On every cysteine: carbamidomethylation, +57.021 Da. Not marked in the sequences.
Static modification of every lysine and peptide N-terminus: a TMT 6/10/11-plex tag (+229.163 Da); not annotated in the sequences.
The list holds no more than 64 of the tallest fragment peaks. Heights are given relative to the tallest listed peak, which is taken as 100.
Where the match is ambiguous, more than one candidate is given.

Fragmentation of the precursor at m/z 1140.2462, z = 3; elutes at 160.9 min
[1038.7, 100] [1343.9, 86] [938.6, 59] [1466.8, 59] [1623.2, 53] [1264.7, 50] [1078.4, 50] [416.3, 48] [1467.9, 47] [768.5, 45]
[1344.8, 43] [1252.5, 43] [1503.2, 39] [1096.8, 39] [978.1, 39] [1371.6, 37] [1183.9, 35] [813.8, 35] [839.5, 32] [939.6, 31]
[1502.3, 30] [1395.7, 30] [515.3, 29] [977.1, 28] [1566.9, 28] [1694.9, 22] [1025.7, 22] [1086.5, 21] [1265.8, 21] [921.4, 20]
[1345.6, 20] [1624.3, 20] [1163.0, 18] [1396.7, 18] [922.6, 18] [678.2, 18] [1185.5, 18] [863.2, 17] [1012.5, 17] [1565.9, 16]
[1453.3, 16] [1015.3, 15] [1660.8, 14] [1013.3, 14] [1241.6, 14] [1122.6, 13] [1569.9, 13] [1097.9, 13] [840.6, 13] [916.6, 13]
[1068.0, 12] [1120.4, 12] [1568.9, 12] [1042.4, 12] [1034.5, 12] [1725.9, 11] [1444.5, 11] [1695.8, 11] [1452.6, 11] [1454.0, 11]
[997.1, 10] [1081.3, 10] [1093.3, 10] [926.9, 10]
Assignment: LGGPTIAVSASCPQGVEVAMDDLNEYVQLR
P(correct): 99%
Mods: only the fixed ones | Calculated monoisotopic mass: 3417.7111 Da | Mass error: +1.6 ppm | Backbone bonds with an ion: 20 of 29 | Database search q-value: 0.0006 | From protein: Uncharacterized protein (PAPYR_5849, A0ABQ8UGS2) | Position in protein: 77-106 | Protein's organism: Paratrimastix pyriformis | Measured neutral mass: 3417.717 Da | Specificity: one end was not made by the enzyme | Residues the ladder does not order: L1-I6, P13-Q14, N24-E25, Q28-L29
Fragment annotation:
[1038.7, 100] [y18²⁺] [1343.9, 86] [b12] [938.6, 59] [b8] [1466.8, 59] [y12] [1623.2, 53] [b29²⁺] [1264.7, 50] [y10] [1078.4, 50] [b20²⁺] [416.3, 48] [y3] [1467.9, 47] [y12 M+1] [768.5, 45] [b6]
[1344.8, 43] [b12 M+1] [1252.5, 43] [?] [1503.2, 39] [?] [1096.8, 39] [b10] [978.1, 39] [?] [1371.6, 37] [b25²⁺] [1183.9, 35] [b11] [813.8, 35] [b15²⁺] [839.5, 32] [b7] [939.6, 31] [b8 M+1]
[1502.3, 30] [b27²⁺] [1395.7, 30] [y11] [515.3, 29] [y4] [977.1, 28] [b18²⁺] [1566.9, 28] [?] [1694.9, 22] [y14] [1025.7, 22] [b9] [1086.5, 21] [?] [1265.8, 21] [y10 M+1] [921.4, 20] [y7]
[1345.6, 20] [?] [1624.3, 20] [?] [1163.0, 18] [?] [1396.7, 18] [y11 M+1] [922.6, 18] [?] [678.2, 18] [?] [1185.5, 18] [?] [863.2, 17] [b16²⁺] [1012.5, 17] [b19²⁺] [1565.9, 16] [y13]
[1453.3, 16] [?] [1015.3, 15] [?] [1660.8, 14] [?] [1013.3, 14] [?] [1241.6, 14] [?] [1122.6, 13] [?] [1569.9, 13] [b14 M+1] [1097.9, 13] [b10 M+1] [840.6, 13] [b7 M+1] [916.6, 13] [?]
[1068.0, 12] [?] [1120.4, 12] [?] [1568.9, 12] [b14] [1042.4, 12] [?] [1034.5, 12] [y8] [1725.9, 11] [?] [1444.5, 11] [?] [1695.8, 11] [y14 M+1] [1452.6, 11] [b26²⁺] [1454.0, 11] [?]
[997.1, 10] [?] [1081.3, 10] [?] [1093.3, 10] [?] [926.9, 10] [?]

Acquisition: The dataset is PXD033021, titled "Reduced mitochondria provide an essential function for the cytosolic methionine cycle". The biological material was derived from Paratrimastix pyriformis. The sample: material: cells; tmt channels: differential centrifugation subcellular fractions (LOPIT). Digestion protease: trypsin. MS instrument: Orbitrap Fusion | fragmentation: CID. Low-resolution MS/MS; allow 0.5 m/z on fragment masses.